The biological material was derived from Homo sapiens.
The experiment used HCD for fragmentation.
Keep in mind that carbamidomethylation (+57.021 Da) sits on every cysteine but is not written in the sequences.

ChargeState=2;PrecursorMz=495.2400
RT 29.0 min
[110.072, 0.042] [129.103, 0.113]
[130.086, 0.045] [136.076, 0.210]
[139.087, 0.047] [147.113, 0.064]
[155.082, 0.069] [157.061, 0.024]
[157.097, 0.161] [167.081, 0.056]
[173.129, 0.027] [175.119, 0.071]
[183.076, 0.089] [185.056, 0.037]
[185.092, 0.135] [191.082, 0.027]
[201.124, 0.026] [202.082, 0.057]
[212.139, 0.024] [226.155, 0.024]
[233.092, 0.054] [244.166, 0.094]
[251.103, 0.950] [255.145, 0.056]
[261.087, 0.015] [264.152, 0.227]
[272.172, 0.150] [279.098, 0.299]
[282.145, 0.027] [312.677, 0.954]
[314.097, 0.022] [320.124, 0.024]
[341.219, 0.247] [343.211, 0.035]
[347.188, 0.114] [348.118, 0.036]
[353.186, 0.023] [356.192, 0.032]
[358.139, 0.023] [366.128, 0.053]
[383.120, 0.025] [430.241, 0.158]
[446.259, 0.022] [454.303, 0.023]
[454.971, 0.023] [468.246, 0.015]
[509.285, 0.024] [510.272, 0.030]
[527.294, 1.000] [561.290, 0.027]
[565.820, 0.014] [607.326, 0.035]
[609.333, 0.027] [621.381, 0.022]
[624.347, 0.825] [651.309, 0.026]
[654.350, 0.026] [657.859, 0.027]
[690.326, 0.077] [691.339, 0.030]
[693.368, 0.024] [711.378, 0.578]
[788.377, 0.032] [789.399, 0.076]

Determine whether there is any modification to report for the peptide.
No.

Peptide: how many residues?
Residues: 9.

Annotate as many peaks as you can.
136.076 -> Imm-Y, 157.097 -> internal-SP-CO, 167.081 -> internal-SP-H2O, 175.119 -> y1, 185.092 -> internal-SP, 251.103 -> a2, 255.145 -> y2-NH3, 261.087 -> b2-H2O, 264.152 -> y5²⁺, 272.172 -> y2, 279.098 -> b2, 282.145 -> internal-SPP, 312.677 -> y6²⁺, 343.211 -> y3, 347.188 -> y7-H2O²⁺, 348.118 -> b3-H2O, 356.192 -> y7²⁺, 366.128 -> b3, 430.241 -> y4, 509.285 -> y5-H2O, 510.272 -> y5-NH3, 527.294 -> y5, 607.326 -> y6-NH3, 624.347 -> y6, 693.368 -> y7-H2O, 711.378 -> y7

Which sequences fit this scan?
  DYSPPSAPR	secure, 99%